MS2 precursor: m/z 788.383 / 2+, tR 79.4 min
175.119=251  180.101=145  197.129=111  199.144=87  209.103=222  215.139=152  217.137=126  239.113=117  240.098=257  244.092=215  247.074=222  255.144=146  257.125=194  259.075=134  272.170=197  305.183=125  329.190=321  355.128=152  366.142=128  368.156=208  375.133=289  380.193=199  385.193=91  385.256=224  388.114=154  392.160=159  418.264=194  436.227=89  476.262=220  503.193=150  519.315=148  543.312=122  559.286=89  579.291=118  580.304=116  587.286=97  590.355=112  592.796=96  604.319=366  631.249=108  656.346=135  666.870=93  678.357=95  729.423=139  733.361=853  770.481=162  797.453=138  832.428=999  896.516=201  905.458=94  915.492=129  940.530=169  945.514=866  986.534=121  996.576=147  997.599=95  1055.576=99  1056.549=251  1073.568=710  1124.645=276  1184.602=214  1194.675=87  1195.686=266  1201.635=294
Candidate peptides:
1. MDQQQLVEQFGPR (99%)
Calculated mass: 1574.7511 Da; Explained intensity: 53%; Bonds covered: 11 of 12; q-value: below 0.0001; Protein match: Electron transfer flavoprotein-ubiquinone oxidoreductase (etfD, Q1LP94); Taxon: Cupriavidus metallidurans; Measured neutral mass: 1574.751 Da; Residues whose order the peaks leave open: M1-D2
Fragment assignments:
175.119	y1
272.170	y2
329.190	y3
476.262	y4
604.319	y5
733.361	y6
832.428	y7
945.514	y8
1073.568	y9
1201.635	y10
247.074	b2
375.133	b3
503.193	b4
631.249	b5
255.144	y2-NH3
1056.549	y9-NH3
1184.602	y10-NH3
656.346	y11-H2O++
244.092	internal DQ
257.125	internal QQ

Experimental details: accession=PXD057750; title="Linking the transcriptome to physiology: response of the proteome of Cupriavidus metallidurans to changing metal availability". Species of origin: Cupriavidus metallidurans CH34. Experimental condition: medium: Tris-buffered mineral salt medium with sodium gluconate. Proteolysis: trypsin. The spectra come from Orbitrap Exploris 480, and fragmentation was by HCD.